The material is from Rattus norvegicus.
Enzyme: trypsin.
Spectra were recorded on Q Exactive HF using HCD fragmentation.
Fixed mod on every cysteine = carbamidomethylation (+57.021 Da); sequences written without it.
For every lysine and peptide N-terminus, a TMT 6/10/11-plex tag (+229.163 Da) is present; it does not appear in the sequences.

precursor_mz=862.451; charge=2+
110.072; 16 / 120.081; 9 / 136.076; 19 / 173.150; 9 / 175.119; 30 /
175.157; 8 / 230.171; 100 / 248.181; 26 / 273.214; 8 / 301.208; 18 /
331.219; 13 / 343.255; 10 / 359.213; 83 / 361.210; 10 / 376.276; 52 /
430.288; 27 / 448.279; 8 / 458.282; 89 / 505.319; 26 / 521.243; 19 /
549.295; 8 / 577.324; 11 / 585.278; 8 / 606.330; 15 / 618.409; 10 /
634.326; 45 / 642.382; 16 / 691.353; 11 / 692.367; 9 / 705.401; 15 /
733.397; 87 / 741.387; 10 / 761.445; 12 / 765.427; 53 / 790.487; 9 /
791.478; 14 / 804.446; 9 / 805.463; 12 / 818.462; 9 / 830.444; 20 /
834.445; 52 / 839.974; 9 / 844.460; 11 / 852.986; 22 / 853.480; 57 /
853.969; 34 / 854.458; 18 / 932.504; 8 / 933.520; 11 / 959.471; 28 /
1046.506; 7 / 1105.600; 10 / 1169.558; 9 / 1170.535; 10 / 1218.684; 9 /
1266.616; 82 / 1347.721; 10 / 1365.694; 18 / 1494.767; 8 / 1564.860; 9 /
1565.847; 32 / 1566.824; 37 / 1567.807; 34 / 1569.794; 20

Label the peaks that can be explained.
Imm-Y	136.08
y1	175.12
whole tag	230.17
a1	331.22
b1	359.21
a2	430.29
b2	458.28
y6	765.43
b7	959.47
b8	1046.51
y10	1169.56
y11	1266.62
y12	1365.69

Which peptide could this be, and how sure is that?
* EVPSMADSLYNIR [0.99]

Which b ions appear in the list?
b1, b2, b7 and b8.

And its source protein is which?
Calmodulin-regulated spectrin-associated protein 1 (Camsap1, D3Z8E6), residues 294 to 306.

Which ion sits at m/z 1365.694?
The peak at m/z 1365.694 belongs to y12, i.e. the last 12 residues (VPSMADSLYNIR), charge 1+.

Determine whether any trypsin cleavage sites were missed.
Count: 0.